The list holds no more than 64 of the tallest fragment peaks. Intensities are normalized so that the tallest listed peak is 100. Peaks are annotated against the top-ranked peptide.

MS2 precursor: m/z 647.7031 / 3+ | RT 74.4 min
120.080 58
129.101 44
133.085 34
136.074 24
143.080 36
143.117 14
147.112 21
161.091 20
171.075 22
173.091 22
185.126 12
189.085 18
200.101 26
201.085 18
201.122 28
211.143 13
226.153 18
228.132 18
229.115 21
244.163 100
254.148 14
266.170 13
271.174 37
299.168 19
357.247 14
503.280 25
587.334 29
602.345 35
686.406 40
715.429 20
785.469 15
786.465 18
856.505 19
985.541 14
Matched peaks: 147.112 is y1 +K; 244.163 is y2 +P; 357.247 is y3 +I; 587.334 is y5 +TE; 686.406 is y6 +V; 785.469 is y7 +V; 856.505 is y8 +A; 985.541 is y9 +E; 143.080 is b2 +AA; 200.101 is b3 +G; 299.168 is b4 +V; 129.101 is y1-H2O; 226.153 is y2-H2O; 271.174 is a4; 228.132 is AGV internal
Peptide matches: {"AAGVASLLTTAEAVVTEIPK": "very high"}
Chemical formula: C86H149N21O29 | Calculated monoisotopic mass: 1940.0830 Da | Precursor error: +2.3 ppm | Backbone bonds with an ion: 11 of 19 | Protein match: 60 kDa heat shock protein, mitochondrial (Hspd1, P63038) | Location: 532-551 | Protein's organism: Mus musculus | Neutral mass: 1940.087 Da

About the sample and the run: Organism(s): Mus musculus. Experimental condition: material: kidney mitochondrial membranes; genotype: Ndufs4 knockout (-/-); health: Leigh syndrome model; time: age 4-5 weeks. Digestion was done with trypsin. Spectra from Q Exactive HF, fragmentation method HCD.